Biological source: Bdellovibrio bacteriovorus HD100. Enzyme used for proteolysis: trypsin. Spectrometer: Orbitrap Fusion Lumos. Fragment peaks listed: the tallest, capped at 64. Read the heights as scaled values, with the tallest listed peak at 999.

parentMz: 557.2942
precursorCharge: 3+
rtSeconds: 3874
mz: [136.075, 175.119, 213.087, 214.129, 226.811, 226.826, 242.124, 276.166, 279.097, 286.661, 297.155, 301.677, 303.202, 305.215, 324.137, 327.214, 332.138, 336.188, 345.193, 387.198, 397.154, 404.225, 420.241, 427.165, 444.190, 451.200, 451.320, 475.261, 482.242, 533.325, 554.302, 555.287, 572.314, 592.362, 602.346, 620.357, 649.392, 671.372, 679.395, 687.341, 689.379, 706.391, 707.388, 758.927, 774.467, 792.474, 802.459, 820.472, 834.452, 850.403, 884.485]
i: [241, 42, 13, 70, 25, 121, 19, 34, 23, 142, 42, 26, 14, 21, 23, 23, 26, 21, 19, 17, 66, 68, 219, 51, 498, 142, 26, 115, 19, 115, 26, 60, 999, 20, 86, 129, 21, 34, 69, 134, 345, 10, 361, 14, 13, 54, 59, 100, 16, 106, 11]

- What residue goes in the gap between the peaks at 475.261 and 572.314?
  Observed difference: 97.053. Matching residue: proline (P). Residue mass: 97.053.

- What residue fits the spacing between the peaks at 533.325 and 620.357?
  The separation is 87.032, consistent with serine (S) at residue mass 87.032.

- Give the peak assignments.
  136.075 [immonium Y], 175.119 [y1], 213.087 [int. DP], 276.166 [y2], 279.097 [int. YD], 286.661 [y5 2+], 297.155 [int. PAQ], 305.215 [tag ion], 387.198 [y3-NH3], 404.225 [y3], 420.241 [b1], 475.261 [y4], 533.325 [b2], 554.302 [y5-H2O], 555.287 [y5-NH3], 572.314 [y5], 592.362 [a3], 602.346 [b3-H2O], 620.357 [b3], 679.395 [a4], 687.341 [y6], 689.379 [b4-H2O], 707.388 [b4], 792.474 [a5], 802.459 [b5-H2O], 820.472 [b5], 850.403 [y7]

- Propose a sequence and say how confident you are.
    [+304.2071]-DLSSLYDPAQTR | 99%

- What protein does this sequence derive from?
  Putative type 4 fimbrial biogenesis protein PilM (pilM, Q6MMP1), residues 155 to 166.

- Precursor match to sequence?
  The calculated value is m/z 557.2954, and the resulting error is -2.1 ppm.

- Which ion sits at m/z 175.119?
  m/z 175.119 is labelled y1, which refers to the last residue (R), charge 1+.

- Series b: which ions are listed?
  b1, b2, b3, b4 and b5.